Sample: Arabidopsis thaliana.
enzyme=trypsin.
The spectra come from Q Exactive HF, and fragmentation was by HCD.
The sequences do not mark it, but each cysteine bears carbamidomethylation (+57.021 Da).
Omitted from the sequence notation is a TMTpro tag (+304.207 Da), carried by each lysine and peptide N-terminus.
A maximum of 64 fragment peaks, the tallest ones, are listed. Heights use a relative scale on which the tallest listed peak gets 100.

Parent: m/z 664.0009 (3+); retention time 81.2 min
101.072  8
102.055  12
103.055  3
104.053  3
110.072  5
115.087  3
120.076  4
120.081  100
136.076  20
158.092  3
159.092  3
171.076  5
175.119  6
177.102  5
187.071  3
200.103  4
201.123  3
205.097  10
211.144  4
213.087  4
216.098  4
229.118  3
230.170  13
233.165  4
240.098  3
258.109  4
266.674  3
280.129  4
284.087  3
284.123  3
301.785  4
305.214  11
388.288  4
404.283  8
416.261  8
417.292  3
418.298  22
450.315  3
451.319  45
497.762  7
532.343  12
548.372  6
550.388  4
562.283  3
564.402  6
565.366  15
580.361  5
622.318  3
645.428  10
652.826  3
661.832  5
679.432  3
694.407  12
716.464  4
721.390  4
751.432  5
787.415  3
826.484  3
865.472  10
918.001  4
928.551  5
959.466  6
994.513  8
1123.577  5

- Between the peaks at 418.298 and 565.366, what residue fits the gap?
  Between the peaks lies a gap of 147.068, matching phenylalanine (F), for which the residue mass is 147.068.

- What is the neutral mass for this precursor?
  1988.981 Da, obtained as 3 × (m/z − 1.00728).

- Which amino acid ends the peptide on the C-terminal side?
  G, glycine.

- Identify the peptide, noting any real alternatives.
  LFEGNEEQAAGFLFGG (confident, 99%)

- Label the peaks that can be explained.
  280.129 → y3+
418.298 → b1+
565.366 → b2+
694.407 → b3+
751.432 → b4+
865.472 → b5+
994.513 → b6+
200.103 → internal AAG
101.072 → immonium Q
102.055 → immonium E
120.081 → immonium F
305.214 → whole tag

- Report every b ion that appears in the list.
  b1, b2, b3, b4, b5 and b6.

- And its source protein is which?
  Protein DNA-DAMAGE INDUCIBLE 1 (DDI1, Q1EBV4), residues 399 to 414; it is shared, with other genes numbering 1.

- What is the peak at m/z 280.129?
  What appears at m/z 280.129 is y3+, namely the last 3 residues (FGG), charge 1+.

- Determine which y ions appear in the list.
  y3.